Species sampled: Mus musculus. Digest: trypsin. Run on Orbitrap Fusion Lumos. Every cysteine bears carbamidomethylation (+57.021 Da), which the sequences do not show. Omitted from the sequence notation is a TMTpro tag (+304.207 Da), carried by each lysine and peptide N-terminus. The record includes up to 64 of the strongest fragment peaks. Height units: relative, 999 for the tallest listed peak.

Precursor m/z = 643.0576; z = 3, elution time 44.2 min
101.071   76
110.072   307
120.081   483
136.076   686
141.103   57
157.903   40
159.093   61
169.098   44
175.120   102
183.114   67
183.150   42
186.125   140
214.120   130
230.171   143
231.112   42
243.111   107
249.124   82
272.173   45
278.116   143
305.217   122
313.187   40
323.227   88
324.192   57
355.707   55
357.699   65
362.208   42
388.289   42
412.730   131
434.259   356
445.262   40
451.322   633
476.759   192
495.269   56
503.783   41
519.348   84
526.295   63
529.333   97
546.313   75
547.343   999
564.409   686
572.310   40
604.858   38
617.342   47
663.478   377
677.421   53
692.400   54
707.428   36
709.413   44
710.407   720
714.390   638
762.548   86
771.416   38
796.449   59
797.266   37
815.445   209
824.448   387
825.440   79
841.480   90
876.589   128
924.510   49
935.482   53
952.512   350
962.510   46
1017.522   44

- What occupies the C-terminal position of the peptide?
  Residue: lysine (K).

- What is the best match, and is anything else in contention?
  EIYNQVNVVLK
Confidence: 99%

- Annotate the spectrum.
  y1 451.322; y2 564.409; y3 663.478; y4 762.548; y5 876.589; b1 434.259; b2 547.343; b3 710.407; b4 824.448; b5 952.512; b2-H2O 529.333; b3-H2O 692.400; b5-NH3 935.482; a2 519.348; a5 924.510; int. VN-CO 186.125; int. VN 214.120; int. NQ 243.111; int. YN 278.116; int. VNV 313.187; immonium Q 101.071; immonium Y 136.076; whole tag 305.217

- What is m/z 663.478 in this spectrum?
  That's y3 at m/z 663.478, in other words the last 3 residues (VLK), charge 1+.